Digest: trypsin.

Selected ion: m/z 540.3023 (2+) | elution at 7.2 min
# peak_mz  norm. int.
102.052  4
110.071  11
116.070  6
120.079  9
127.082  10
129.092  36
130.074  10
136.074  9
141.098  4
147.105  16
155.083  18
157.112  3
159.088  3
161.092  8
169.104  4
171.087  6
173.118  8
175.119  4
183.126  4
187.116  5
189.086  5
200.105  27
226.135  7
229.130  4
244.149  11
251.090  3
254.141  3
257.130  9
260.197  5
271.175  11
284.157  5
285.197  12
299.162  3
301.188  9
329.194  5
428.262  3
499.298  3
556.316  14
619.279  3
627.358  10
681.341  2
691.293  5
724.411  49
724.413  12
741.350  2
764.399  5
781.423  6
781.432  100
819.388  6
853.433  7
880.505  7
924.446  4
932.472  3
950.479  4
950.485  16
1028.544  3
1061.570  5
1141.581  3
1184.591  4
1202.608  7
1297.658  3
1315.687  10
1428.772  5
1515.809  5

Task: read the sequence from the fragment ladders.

The 2+ precursor at m/z 540.3023 corresponds to a neutral mass of 1078.590 Da.

y series from the C-terminal end, starting value H2O + H+ (19.018):
y1 175.119: +156.101 = R
y3 329.194: +154.075 = perhaps G + P (order unknown)
y4 428.262: +99.068 = V
y5 499.298: +71.036 = A
y6 556.316: +57.018 = G
y7 627.358: +71.042 = A
y8 724.411: +97.053 = P
y9 781.432: +57.021 = G
y10 880.505: +99.073 = V
Remainder from the last y ion to MH+: 199.09 = perhaps A + Q (order unknown)

From these steps alone: [199.09 Da]VGPAGAV[154.075 Da]R.

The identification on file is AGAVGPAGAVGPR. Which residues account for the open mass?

- AGA: calculated 199.096, observed 199.09
- GP: calculated 154.074, observed 154.075
Whole peptide: calculated 1078.588 Da, measured 1078.590.

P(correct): 0.99
Annotation:
- y1, 175.119
- y3, 329.194
- y4, 428.262
- y5, 499.298
- y6, 556.316
- y7, 627.358
- y8, 724.411
- y9, 781.432
- y10, 880.505
- b3, 200.105
- y9-NH3, 764.399